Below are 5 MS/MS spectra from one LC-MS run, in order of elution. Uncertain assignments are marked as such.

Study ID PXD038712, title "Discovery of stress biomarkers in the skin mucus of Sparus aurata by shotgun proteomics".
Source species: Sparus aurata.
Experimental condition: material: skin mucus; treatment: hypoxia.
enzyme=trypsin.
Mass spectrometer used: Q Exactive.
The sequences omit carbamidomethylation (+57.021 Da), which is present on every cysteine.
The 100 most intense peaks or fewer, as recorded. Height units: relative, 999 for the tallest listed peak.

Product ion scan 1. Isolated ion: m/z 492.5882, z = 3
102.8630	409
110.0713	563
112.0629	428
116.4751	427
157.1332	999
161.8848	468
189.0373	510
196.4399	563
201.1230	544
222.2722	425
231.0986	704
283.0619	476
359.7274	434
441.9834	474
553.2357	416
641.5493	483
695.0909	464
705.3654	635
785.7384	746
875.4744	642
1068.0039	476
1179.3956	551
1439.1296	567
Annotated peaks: a2 at 157.1332, y5 at 705.3654, y7 at 875.4744
Best candidate: ALTEADGLSWREK
Est. probability: 60%
Measured neutral mass: 1474.743 Da

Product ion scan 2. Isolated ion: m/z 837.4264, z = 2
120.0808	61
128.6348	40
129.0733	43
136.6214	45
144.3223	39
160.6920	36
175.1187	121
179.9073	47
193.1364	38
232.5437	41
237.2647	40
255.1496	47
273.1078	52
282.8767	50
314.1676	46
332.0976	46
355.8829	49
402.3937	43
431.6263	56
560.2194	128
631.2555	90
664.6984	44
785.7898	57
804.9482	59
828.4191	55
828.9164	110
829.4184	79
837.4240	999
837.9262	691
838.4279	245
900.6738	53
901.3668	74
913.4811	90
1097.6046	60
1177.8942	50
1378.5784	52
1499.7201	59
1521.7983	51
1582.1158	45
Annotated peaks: y1 at 175.1187, b2 at 273.1078, b5 at 560.2194, b6 at 631.2555, p-H2O²⁺ at 828.4191, p-NH3²⁺ at 828.9164, p-NH3²⁺ isotope at 829.4184, p²⁺ at 837.4240, p²⁺ isotope at 837.9262, p²⁺ 2nd isotope at 838.4279, y8-NH3 at 913.4811, y10-NH3 at 1097.6046, b14 at 1499.7201
Best candidate: [+42.0106]-TESAEAIAADVDRKR
Est. probability: 90%
Source protein: DELTA-sagatoxin-Srs1a-like (apnl, A0A671XUX8)
Measured neutral mass: 1672.838 Da
Order not fixed by the main ion series: T1-E2, S3-E5, I7-K14

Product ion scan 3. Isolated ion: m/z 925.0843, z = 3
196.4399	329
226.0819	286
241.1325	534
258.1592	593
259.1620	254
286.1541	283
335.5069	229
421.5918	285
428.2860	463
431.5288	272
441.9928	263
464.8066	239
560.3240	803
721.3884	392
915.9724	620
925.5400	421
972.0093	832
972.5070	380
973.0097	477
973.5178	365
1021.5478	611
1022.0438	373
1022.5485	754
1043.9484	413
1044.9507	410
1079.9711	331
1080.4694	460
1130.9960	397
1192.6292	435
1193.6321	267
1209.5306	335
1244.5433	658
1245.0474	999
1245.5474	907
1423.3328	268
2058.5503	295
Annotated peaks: a2 at 258.1592, a2 isotope at 259.1620, b2 at 286.1541, y17²⁺ at 1043.9484, y22²⁺ at 1244.5433, y22²⁺ isotope at 1245.0474, y22²⁺ 2nd isotope at 1245.5474
Best candidate: WVAGTTAGGCMNNRDSFWTNPQFR
Est. probability: 60%
Measured neutral mass: 2772.231 Da

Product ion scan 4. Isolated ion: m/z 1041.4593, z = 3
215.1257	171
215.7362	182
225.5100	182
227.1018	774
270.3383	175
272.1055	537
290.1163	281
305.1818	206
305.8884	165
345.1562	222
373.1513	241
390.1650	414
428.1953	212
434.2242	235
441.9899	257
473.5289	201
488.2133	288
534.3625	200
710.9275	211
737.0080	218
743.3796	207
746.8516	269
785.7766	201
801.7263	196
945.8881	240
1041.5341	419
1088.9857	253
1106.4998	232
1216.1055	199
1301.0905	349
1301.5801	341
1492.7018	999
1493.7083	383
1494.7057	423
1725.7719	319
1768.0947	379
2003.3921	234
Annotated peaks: b3-H2O at 272.1055, b3 at 290.1163, y3 at 305.1818, internal PEY at 390.1650, y4 at 434.2242, internal PQFD at 488.2133, y13²⁺ at 746.8516, y19²⁺ at 1106.4998, y22²⁺ at 1301.0905, y13 at 1492.7018, y13 isotope at 1493.7083, y13 2nd isotope at 1494.7057
Best candidate: MASMTPEYPQFDTMPGNHFEYTLEASK
Est. probability: 60%
Measured neutral mass: 3121.356 Da

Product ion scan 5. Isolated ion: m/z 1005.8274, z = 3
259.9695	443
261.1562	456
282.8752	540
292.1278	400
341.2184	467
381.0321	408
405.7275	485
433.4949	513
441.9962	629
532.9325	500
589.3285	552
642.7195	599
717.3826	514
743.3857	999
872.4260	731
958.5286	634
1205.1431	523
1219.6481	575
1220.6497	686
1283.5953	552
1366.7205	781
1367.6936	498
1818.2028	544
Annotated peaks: y2 at 261.1562, y5 at 589.3285, y6 at 717.3826, b7 at 743.3857, b8 at 872.4260, y8 at 958.5286, y10 at 1219.6481, y10 isotope at 1220.6497, y11 at 1366.7205
Best candidate: AARDVMVEANTQEYAFNFLQQSLQNK
Est. probability: 90%
Source protein: Myosin tail domain-containing protein (LOC115593208, A0A671VLB5)
Measured neutral mass: 3014.460 Da
Order not fixed by the main ion series: A1-V7, A9-A15, N17-F18, L19-Q20, S22-Q24, N25-K26